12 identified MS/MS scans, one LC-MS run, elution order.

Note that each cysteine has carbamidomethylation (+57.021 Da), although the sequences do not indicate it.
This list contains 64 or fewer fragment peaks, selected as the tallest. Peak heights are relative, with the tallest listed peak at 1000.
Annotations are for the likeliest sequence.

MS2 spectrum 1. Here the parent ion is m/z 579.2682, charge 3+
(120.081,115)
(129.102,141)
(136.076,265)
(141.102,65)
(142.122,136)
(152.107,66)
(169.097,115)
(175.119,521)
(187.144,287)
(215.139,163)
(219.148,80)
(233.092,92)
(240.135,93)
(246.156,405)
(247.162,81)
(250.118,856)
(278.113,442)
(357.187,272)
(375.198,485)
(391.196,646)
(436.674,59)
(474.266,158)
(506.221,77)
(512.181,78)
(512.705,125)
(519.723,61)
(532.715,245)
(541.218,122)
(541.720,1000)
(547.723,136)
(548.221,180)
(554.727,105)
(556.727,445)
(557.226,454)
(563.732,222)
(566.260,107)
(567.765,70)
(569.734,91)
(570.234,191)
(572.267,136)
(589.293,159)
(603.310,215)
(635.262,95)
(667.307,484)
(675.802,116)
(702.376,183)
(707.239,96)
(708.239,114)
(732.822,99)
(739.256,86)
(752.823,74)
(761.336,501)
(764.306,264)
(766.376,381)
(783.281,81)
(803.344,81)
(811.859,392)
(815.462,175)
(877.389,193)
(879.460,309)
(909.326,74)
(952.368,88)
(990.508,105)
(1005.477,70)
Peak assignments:
175.119: y1
187.144: a2
215.139: b2
391.196: y3
506.221: y4
567.765: y9^2
635.262: y5
675.802: y11^2
732.822: y12^2
752.823: y13-NH3^2
761.336: y13^2
764.306: y6
803.344: y14-NH3^2
811.859: y14^2
877.389: y7
1005.477: y8
Proposed sequence: LTGNSEEKIEEDTDR
Certainty: very strong, 99%
Precursor mass error: -4.6 ppm; Bond coverage: 12 of 14; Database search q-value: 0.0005

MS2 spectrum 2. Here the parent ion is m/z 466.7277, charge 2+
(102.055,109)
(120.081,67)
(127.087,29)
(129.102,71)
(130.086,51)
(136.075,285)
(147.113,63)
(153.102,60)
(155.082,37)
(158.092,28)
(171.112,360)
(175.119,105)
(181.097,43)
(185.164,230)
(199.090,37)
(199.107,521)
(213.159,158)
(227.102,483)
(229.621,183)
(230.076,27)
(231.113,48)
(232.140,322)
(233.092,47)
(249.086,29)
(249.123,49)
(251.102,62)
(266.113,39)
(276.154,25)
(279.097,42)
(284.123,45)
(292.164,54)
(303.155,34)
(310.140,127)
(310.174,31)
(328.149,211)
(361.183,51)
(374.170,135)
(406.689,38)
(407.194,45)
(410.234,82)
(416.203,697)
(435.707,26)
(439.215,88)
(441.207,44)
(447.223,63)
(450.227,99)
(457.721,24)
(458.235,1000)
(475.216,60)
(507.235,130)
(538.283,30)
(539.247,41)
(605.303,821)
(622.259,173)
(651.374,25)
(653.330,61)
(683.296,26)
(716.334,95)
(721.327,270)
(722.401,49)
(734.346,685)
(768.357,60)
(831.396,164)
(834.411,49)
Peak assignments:
102.055: imm. E
120.081: imm. F
158.092: y1-NH3
171.112: a2
175.119: y1
181.097: b2-H2O
199.107: b2
227.102: int. PE
229.621: y4^2
232.140: y2
266.113: int. PEG-H2O
284.123: int. PEG
303.155: y5^2
310.140: b3-H2O
328.149: b3
361.183: y3
374.170: int. PEF
407.194: y7-H2O^2
416.203: y7^2
441.207: y4-NH3
447.223: a4
457.721: parent-H2O^2
458.235: y4
475.216: b4
605.303: y5
683.296: b6-H2O
716.334: y6-H2O
734.346: y6
831.396: y7
Proposed sequence: TPEFPEGR
Certainty: very strong, 99%
Precursor mass error: +1.0 ppm; Bond coverage: 7 of 7; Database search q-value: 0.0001
Further peaks fit a co-eluting peptide: VLVDSMNR, 2+, precursor 467.25. Ions: b2 213.159, y4 507.235, y5 622.259, y6 721.327, y7 834.411

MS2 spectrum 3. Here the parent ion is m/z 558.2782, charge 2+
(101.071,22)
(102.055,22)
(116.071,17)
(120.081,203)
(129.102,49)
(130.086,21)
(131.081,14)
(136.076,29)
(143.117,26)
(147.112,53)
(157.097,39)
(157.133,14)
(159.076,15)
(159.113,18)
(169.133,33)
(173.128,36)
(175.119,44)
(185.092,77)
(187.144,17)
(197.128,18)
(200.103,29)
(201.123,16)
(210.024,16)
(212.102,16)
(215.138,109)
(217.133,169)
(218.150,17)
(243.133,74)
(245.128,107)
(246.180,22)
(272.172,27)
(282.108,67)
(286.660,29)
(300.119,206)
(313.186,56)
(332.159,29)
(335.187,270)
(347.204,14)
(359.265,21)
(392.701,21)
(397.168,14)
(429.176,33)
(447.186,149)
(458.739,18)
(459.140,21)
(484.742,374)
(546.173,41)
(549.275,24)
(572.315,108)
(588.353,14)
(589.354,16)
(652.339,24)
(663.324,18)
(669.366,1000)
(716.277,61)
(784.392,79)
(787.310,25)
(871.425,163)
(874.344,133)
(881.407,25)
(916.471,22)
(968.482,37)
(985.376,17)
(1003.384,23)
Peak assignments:
101.071: imm. Q
120.081: imm. F
157.097: int. PS-CO
175.119: y1
185.092: int. PS
200.103: int. QA
217.133: a2
245.128: b2
282.108: int. PSD-H2O
286.660: y5^2
300.119: int. PSD
332.159: b3
335.187: y6^2
347.204: y3
392.701: y7^2
397.168: int. PSDP
429.176: b4-H2O
447.186: b4
484.742: y9^2
549.275: parent-H2O^2
572.315: y5
652.339: y6-NH3
669.366: y6
784.392: y7
871.425: y8
968.482: y9
Proposed sequence: FPSDPPQATR
Certainty: very strong, 99%
Precursor mass error: +1.0 ppm; Bond coverage: 7 of 9; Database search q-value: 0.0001

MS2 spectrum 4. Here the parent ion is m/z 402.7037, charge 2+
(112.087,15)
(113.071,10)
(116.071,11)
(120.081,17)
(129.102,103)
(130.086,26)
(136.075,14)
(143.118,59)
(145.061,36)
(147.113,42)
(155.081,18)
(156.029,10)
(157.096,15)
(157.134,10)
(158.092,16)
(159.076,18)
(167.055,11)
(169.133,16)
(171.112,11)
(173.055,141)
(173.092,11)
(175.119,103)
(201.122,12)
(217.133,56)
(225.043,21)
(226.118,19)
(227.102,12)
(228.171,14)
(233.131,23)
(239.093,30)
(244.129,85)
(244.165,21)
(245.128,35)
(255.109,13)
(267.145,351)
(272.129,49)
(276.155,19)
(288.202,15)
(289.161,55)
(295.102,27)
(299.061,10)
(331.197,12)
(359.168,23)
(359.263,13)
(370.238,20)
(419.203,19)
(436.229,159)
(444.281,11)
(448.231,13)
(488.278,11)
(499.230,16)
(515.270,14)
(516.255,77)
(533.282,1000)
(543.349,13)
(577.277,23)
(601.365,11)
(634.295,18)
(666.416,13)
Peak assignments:
112.087: imm. R-NH3
120.081: imm. F
129.102: int. GV-CO
145.061: a2
157.096: int. GV
158.092: y1-NH3
173.055: b2
175.119: y1
217.133: int. PF-CO
244.129: a3
245.128: int. PF
267.145: y4^2
289.161: y2
419.203: y3-NH3
436.229: y3
515.270: y4-H2O
533.282: y4
Proposed sequence: DGVPFNR
Certainty: very strong, 99%
Precursor mass error: +0.3 ppm; Bond coverage: 5 of 6; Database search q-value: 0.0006

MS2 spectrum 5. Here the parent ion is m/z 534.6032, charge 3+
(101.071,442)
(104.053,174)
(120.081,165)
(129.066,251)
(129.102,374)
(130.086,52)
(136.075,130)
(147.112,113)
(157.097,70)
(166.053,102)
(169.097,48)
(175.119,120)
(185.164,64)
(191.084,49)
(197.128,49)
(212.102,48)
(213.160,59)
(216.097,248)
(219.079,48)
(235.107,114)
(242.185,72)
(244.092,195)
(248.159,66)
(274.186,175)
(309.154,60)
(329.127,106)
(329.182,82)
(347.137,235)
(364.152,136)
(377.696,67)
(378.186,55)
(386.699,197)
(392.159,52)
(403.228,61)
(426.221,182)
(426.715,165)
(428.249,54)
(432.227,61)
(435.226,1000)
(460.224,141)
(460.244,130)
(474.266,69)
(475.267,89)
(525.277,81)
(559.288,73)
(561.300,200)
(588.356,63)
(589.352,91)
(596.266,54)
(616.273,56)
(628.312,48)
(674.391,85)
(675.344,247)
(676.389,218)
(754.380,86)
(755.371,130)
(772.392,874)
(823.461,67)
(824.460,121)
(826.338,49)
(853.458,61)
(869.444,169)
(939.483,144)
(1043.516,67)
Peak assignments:
101.071: imm. Q
104.053: imm. M
175.119: y1
185.164: int. IV-CO
191.084: a2
212.102: int. PN
213.160: int. IV
216.097: int. SQ
219.079: b2
274.186: y2
309.154: int. PPN
329.127: b3-H2O
329.182: int. SQI
347.137: b3
377.696: y7-H2O^2
378.186: y7-NH3^2
386.699: y7^2
403.228: y3
426.221: y8-H2O^2
426.715: y8-NH3^2
428.249: int. SQIV
432.227: a4
435.226: y8^2
460.224: b4
559.288: b5
561.300: y5
596.266: int. PPNTGE
628.312: b6-H2O
675.344: y6
754.380: y7-H2O
755.371: y7-NH3
772.392: y7
869.444: y8
1043.516: y10
Proposed sequence: MSQIVSSPPNTGEVR
Certainty: very strong, 99%
Precursor mass error: -0.1 ppm; Bond coverage: 11 of 14; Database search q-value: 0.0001

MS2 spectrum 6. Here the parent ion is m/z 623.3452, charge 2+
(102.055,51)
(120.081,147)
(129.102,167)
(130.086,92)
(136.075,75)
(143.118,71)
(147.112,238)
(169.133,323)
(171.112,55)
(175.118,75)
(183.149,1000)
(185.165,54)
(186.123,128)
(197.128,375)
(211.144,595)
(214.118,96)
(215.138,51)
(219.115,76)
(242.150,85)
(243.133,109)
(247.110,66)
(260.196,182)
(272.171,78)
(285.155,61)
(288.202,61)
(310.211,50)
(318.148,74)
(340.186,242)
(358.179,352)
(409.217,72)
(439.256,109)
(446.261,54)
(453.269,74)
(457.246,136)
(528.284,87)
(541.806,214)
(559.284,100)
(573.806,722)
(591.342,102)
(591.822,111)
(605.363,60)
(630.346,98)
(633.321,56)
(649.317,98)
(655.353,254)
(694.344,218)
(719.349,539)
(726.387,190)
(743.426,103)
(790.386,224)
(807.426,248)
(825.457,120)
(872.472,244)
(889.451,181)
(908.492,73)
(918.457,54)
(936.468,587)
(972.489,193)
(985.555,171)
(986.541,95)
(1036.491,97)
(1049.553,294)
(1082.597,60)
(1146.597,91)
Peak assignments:
102.055: imm. E
129.102: y1-H2O
130.086: y1-NH3
147.112: y1
169.133: a2
197.128: b2
260.196: y2
310.211: b3
340.186: int. PIE
439.256: b4
446.261: y4
453.269: int. PIEI
541.806: y10-CH4SO^2
573.806: y10^2
591.342: parent-CH4SO^2
630.346: y6-CH4SO
694.344: y6
743.426: y7-CH4SO
807.426: y7
872.472: y8-CH4SO
918.457: y8-H2O
936.468: y8
985.555: y9-CH4SO
1049.553: y9
1146.597: y10
Proposed sequence: VPIEITM[+15.9949]GELK
Certainty: strong, 90%
Precursor mass error: +5.8 ppm; Bond coverage: 8 of 10; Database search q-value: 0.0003

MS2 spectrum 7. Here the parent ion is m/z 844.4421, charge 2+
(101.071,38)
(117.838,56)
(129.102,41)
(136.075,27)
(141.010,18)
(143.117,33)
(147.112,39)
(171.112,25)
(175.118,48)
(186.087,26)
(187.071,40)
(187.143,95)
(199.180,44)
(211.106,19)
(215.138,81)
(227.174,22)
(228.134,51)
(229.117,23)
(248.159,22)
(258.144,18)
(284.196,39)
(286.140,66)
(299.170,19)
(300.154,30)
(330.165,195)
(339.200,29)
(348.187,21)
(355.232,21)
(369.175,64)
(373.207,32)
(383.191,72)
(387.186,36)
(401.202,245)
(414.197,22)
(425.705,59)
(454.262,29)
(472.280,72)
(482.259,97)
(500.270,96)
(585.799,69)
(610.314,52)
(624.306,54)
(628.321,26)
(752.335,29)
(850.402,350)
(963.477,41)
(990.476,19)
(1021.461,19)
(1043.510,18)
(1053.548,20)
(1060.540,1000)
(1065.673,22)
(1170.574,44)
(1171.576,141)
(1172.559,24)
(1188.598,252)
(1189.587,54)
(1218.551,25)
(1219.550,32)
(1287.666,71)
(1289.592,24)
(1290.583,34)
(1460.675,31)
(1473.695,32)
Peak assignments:
101.071: imm. Q
136.075: imm. Y
143.117: int. AV-CO
171.112: int. AV
175.118: y1
187.071: int. DA
187.143: a2
215.138: b2
228.134: int. VQ
229.117: int. LD
286.140: int. DAV
299.170: int. AVQ
300.154: int. LDA
330.165: b3
339.200: int. QPI
373.207: a4
383.191: b4-H2O
401.202: b4
414.197: int. DAVQ
425.705: y7^2
482.259: b5-H2O
500.270: b5
585.799: y10-H2O^2
610.314: b6-H2O
624.306: y5
850.402: y7
963.477: y8
1043.510: y9-NH3
1060.540: y9
1171.576: y10-NH3
1188.598: y10
1287.666: y11
Proposed sequence: TLDAVQPIPESAQYR
Certainty: strong, 90%
Precursor mass error: +7.1 ppm; Bond coverage: 9 of 14; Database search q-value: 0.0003

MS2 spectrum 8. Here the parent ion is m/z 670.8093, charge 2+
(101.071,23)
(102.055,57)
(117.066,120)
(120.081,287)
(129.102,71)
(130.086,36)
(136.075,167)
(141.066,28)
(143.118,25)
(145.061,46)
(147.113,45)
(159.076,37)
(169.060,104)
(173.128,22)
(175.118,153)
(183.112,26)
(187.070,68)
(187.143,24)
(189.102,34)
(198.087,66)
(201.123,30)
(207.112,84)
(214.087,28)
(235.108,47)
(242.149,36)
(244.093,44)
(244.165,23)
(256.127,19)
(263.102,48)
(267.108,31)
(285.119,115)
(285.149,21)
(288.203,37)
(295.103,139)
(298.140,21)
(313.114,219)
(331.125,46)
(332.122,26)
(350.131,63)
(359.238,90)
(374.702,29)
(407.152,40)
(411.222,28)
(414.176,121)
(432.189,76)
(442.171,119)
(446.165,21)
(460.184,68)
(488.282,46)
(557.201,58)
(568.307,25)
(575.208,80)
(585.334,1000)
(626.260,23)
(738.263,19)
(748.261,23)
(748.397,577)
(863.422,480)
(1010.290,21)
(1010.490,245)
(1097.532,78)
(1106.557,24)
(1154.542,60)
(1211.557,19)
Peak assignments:
102.055: a1
117.066: int. GS-CO
120.081: imm. F
136.075: imm. Y
145.061: int. GS
159.076: a2
169.060: b2-H2O
175.118: y1
187.070: b2
207.112: int. SF-CO
235.108: int. SF
244.093: b3
263.102: int. FD
288.203: y2
298.140: int. PEA
313.114: b4-H2O
331.125: b4
332.122: int. SFD-H2O
350.131: int. SFD
359.238: y3
374.702: y6^2
407.152: int. GSFD
411.222: int. PEAL
460.184: b5-H2O
488.282: y4
568.307: y5-NH3
575.208: b6-H2O
585.334: y5
738.263: b7-H2O
748.397: y6
863.422: y7
1010.490: y8
1097.532: y9
1154.542: y10
1211.557: y11
Proposed sequence: EGGSFDYPEALR
Certainty: very strong, 99%
Precursor mass error: -0.3 ppm; Bond coverage: 11 of 11; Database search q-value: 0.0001

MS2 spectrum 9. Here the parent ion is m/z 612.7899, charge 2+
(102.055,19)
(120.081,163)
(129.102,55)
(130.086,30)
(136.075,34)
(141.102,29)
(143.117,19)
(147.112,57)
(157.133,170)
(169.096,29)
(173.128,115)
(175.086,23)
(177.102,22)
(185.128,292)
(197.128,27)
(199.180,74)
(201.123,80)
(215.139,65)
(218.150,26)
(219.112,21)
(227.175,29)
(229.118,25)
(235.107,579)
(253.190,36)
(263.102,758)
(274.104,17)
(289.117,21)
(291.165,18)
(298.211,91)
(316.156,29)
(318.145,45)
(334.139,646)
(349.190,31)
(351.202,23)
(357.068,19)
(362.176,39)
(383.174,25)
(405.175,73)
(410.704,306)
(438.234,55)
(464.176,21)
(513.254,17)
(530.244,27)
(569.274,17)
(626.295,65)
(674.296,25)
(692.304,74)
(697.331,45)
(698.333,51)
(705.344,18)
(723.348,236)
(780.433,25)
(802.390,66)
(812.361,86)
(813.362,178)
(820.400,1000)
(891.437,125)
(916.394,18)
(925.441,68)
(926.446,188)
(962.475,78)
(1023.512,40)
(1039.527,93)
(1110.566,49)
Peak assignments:
120.081: imm. F
129.102: y1-H2O
130.086: y1-NH3
141.102: int. AP-CO
147.112: y1
169.096: int. AP
219.112: int. FA
235.107: a2
263.102: b2
291.165: y3
334.139: b3
362.176: y7^2
383.174: int. PPGM
405.175: b4
410.704: y8^2
438.234: y4
530.244: int. PPGMF
569.274: y5
626.295: y6
705.344: y7-H2O
723.348: y7
802.390: y8-H2O
820.400: y8
891.437: y9
916.394: b9-H2O
962.475: y10
Proposed sequence: DFAAPPGMFGSK
Certainty: very strong, 99%
Precursor mass error: +0.6 ppm; Bond coverage: 9 of 11; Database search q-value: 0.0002

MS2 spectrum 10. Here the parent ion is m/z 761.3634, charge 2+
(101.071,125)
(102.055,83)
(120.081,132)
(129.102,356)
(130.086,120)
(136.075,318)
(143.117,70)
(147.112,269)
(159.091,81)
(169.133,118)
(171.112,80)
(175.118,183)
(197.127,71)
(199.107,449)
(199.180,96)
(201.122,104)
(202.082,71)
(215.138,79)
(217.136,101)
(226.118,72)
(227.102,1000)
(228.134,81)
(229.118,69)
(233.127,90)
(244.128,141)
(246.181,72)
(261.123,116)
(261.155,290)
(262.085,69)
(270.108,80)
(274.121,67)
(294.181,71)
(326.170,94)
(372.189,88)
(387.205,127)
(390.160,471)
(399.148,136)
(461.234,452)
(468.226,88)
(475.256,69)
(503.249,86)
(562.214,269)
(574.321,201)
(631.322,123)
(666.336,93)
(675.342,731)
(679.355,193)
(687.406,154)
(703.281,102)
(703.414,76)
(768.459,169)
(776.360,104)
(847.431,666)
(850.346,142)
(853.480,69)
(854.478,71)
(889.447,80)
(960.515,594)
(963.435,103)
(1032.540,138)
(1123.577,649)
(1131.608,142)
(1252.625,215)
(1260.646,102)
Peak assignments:
102.055: imm. E
129.102: y1-H2O
130.086: y1-NH3
136.075: imm. Y
147.112: y1
199.107: int. PE-CO
227.102: int. PE
244.128: y2-NH3
261.155: y2
270.108: b3
274.121: int. IC
372.189: y3-H2O
387.205: int. ICL
399.148: b4
461.234: y4
503.249: int. PEYI
562.214: b5
574.321: y5
666.336: y11-H2O^2
675.342: y11^2
687.406: y6
776.360: int. PEYICL
847.431: y7
960.515: y8
1123.577: y9
1252.625: y10
Proposed sequence: GDPEYICLLAENK
Certainty: very strong, 99%
Precursor mass error: -3.8 ppm; Bond coverage: 10 of 12; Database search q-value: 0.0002

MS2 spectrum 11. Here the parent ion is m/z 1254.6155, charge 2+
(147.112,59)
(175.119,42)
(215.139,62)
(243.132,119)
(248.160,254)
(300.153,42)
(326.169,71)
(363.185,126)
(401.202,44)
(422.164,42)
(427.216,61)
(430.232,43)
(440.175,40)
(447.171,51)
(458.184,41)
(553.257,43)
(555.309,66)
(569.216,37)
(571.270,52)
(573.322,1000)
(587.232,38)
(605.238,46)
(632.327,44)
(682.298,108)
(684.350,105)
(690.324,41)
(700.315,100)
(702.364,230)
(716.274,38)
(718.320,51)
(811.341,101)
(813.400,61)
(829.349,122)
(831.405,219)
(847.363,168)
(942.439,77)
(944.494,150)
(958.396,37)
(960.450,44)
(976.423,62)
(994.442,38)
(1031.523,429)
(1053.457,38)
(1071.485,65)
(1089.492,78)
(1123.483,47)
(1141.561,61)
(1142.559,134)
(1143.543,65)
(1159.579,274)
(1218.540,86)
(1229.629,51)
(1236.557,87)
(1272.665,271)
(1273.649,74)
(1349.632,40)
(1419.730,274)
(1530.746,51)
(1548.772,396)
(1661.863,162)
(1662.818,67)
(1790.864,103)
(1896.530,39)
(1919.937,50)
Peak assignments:
147.112: y1
215.139: a2
243.132: b2
248.160: y2
300.153: b3
326.169: int. PLD
363.185: y3
401.202: b4
427.216: int. PLDT
447.171: int. STEE
555.309: y5-H2O
571.270: b6-H2O
573.322: y5
684.350: y6-H2O
690.324: a7
700.315: b7-H2O
702.364: y6
718.320: b7
813.400: y7-H2O
829.349: b8-H2O
831.405: y7
847.363: b8
942.439: b9-H2O
944.494: y8
960.450: b9
1031.523: y9
1071.485: b10-H2O
1089.492: b10
1141.561: y10-H2O
1142.559: y10-NH3
1159.579: y10
1218.540: b11-H2O
1236.557: b11
1272.665: y11
1349.632: b12
1419.730: y12
1548.772: y13
1661.863: y14
1919.937: y16
Proposed sequence: LEGTSTEEIEFLQSLEEPLDTK
Certainty: very strong, 99%
Precursor mass error: -0.1 ppm; Bond coverage: 18 of 21; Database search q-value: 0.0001

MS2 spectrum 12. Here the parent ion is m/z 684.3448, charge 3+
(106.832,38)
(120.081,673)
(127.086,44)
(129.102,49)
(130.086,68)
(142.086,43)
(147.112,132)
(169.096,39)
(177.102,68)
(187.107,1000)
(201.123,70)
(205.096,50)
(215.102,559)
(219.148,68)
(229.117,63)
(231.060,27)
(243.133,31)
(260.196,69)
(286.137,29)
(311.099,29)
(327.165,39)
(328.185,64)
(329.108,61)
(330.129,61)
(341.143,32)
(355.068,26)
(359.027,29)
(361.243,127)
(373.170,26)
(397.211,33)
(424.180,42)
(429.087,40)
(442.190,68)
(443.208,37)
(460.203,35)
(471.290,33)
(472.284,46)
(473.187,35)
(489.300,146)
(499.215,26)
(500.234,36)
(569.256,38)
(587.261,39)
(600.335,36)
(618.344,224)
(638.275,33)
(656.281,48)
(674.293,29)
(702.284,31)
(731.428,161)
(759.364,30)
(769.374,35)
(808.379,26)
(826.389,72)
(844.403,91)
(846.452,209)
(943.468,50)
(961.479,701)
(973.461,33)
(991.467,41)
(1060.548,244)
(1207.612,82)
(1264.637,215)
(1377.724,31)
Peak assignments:
120.081: imm. F
129.102: y1-H2O
130.086: y1-NH3
147.112: y1
177.102: int. GF-CO
187.107: a2
201.123: int. SL
205.096: int. GF
215.102: b2
229.117: int. LD
231.060: int. DD
243.133: int. LE
260.196: y2
286.137: int. LDG
328.185: b3
330.129: int. VDD
361.243: y3
373.170: int. LDGS
443.208: b4
471.290: y4-H2O
473.187: int. DDLE
489.300: y4
500.234: b5
569.256: b6-H2O
587.261: b6
600.335: y5-H2O
618.344: y5
656.281: b7-H2O
674.293: b7
731.428: y6
769.374: b8-H2O
826.389: b9-H2O
844.403: b9
846.452: y7
943.468: y8-H2O
961.479: y8
973.461: b10-H2O
991.467: b10
1060.548: y9
1207.612: y10
1264.637: y11
1377.724: y12
Proposed sequence: DVLDGSSLGFVDDLEQTLK
Certainty: very strong, 99%
Precursor mass error: +0.9 ppm; Bond coverage: 17 of 18; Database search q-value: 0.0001

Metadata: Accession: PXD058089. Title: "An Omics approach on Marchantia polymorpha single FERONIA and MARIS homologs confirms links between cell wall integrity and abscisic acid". The sample analysed here came from Marchantia polymorpha. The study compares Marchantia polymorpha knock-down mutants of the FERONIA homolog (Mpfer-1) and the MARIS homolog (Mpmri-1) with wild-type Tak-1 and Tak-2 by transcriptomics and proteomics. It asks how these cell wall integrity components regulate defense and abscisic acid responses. Conditions of this sample: run type: fraction series; material: thallus with rhizoids; pooled conditions: Tak-1, Tak-2, Mpfer-1, Mpmri-1; extract: strong cation exchange fractionation; fraction: SCX fraction 5. Cleavage enzyme: trypsin. MS2 spectra: HCD, acquired on Q Exactive Plus.